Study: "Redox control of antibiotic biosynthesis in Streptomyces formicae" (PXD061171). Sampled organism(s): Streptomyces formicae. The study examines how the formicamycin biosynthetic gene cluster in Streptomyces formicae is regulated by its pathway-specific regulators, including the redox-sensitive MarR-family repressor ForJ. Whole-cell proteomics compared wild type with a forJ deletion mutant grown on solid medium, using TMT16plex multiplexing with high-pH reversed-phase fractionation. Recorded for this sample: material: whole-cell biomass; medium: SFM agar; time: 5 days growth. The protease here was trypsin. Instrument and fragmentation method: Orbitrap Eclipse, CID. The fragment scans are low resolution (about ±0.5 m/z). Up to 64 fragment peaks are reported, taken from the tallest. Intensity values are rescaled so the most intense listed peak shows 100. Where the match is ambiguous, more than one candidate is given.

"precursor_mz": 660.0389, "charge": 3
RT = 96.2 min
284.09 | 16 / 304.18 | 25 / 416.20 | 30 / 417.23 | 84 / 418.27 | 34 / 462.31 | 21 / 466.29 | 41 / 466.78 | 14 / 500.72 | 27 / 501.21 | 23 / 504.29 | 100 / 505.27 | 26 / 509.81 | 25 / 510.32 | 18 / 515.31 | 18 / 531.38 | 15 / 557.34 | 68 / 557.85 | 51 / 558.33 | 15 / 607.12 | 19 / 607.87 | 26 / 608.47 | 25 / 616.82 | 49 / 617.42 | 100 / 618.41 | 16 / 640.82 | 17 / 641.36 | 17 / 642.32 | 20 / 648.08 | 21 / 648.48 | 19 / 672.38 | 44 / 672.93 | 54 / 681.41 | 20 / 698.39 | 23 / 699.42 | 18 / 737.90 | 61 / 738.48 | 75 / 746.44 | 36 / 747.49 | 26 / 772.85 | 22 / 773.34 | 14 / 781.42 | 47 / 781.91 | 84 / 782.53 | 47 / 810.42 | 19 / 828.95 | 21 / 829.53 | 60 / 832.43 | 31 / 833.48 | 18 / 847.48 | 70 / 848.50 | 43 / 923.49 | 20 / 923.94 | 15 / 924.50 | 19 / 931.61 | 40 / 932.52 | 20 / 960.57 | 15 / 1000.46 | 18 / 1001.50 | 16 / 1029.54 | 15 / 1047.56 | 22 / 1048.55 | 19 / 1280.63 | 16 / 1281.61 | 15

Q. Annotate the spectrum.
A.
- 304.18: y2
- 417.23: y3
- 504.29: y4
- 505.27: y4 isotope
- 509.81: b7 2+
- 531.38: b2
- 557.34: b8-H2O 2+
- 607.87: b9-H2O 2+
- 616.82: b9 2+
- 617.42: y5
- 618.41: y5 isotope
- 672.38: b10-H2O 2+
- 681.41: b10 2+
- 737.90: b11 2+
- 746.44: y6
- 781.91: b12 2+
- 828.95: b13-H2O 2+
- 832.43: b5
- 833.48: b5 isotope
- 847.48: y7
- 848.50: y7 isotope
- 931.61: b6
- 932.52: b6 isotope
- 960.57: y8
- 1029.54: y9-H2O
- 1047.56: y9
- 1048.55: y9 isotope

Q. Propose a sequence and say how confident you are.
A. (tmtpro)-LLEDGVSLTELSIER (prob. 0.99)